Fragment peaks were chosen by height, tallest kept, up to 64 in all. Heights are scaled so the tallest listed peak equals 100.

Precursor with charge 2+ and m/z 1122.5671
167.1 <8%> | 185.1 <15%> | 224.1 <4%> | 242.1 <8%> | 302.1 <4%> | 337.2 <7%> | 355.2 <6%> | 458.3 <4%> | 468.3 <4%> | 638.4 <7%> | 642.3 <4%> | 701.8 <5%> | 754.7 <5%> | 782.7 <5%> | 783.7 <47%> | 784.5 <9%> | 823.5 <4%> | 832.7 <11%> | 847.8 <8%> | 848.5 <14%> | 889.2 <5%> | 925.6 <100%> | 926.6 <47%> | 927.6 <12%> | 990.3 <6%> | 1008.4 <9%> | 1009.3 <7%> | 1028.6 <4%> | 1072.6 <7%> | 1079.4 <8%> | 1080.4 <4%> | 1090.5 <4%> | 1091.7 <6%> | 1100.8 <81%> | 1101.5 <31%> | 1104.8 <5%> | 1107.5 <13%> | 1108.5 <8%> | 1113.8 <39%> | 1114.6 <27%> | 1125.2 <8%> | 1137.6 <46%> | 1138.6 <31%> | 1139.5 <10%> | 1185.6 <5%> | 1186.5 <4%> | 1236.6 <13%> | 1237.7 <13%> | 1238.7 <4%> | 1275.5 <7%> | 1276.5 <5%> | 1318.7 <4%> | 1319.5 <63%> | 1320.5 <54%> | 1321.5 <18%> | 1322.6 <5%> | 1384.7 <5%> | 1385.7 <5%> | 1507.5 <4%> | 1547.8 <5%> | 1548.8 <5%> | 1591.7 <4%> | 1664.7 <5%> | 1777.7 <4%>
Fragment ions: 185.1 is y1, 242.1 is y2, 355.2 is y3, 468.3 is y4, 638.4 is y6, 925.6 is y9, 1137.6 is y11, 1236.6 is y12, 701.8 is y13²⁺, 783.7 is y14²⁺, 847.8 is y15²⁺, 1028.6 is y18²⁺, 1008.4 is b8, 1107.5 is b9, 1319.5 is b11, 1507.5 is b13, 832.7 is b15²⁺, 167.1 is y1-H2O, 224.1 is y2-H2O, 337.2 is y3-H2O, 1384.7 is y13-H2O, 1385.7 is y13-NH3, 1547.8 is y14-H2O, 1548.8 is y14-NH3, 302.1 is b3-H2O, 990.3 is b8-H2O, 1090.5 is b9-NH3, 1079.4 is a9, 1113.8 is precursor-H2O²⁺, 926.6 is y9 M+1, 1009.3 is b8 M+1, 1108.5 is b9 M+1, 1138.6 is y11 M+1, 1237.7 is y12 M+1, 1320.5 is b11 M+1
ID: TSMTEEYR(+10)VPDGMVGLIIGR(+10)
Probability correct: 0.99
Other contenders: none close
Modified residues: a heavy SILAC label on R8 and a heavy SILAC label on R20
Molecular formula: C83[13C]12H158N18[15N]8O31S2
Monoisotopic mass: 2243.1193 Da
Error: +0.1 ppm
Bond coverage: 14 of 19
Source protein: Far upstream element-binding protein 2 (KHSRP, Q92945)
Position in protein: 143-162
Species: Homo sapiens
Measured neutral mass: 2243.120 Da

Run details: Sample species: Homo sapiens. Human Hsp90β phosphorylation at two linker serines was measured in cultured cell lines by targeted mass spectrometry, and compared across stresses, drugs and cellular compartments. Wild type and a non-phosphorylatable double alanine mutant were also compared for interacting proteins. MS instrument: Orbitrap Fusion. Fragment masses are of low resolution, good to about 0.5 m/z.